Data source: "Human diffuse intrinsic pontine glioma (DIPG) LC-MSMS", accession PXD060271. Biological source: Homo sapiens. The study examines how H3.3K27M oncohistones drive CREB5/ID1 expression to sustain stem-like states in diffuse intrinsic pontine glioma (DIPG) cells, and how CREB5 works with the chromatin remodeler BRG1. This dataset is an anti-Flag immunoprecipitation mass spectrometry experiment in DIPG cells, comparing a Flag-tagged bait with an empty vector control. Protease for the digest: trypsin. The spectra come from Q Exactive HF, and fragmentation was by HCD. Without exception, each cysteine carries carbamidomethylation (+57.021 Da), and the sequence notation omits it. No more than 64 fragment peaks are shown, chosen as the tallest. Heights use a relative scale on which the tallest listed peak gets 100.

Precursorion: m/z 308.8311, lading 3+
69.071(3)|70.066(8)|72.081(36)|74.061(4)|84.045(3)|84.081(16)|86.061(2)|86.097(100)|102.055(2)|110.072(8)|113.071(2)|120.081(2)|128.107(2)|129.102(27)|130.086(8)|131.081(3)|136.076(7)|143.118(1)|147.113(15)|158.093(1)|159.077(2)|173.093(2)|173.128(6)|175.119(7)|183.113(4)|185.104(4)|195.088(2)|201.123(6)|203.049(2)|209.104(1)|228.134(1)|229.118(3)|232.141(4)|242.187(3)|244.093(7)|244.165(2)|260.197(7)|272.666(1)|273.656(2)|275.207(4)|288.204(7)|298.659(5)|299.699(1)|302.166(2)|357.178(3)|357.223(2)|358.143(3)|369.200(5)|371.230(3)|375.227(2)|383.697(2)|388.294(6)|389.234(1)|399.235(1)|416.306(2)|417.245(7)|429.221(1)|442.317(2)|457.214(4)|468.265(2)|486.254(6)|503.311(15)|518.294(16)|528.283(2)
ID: unassigned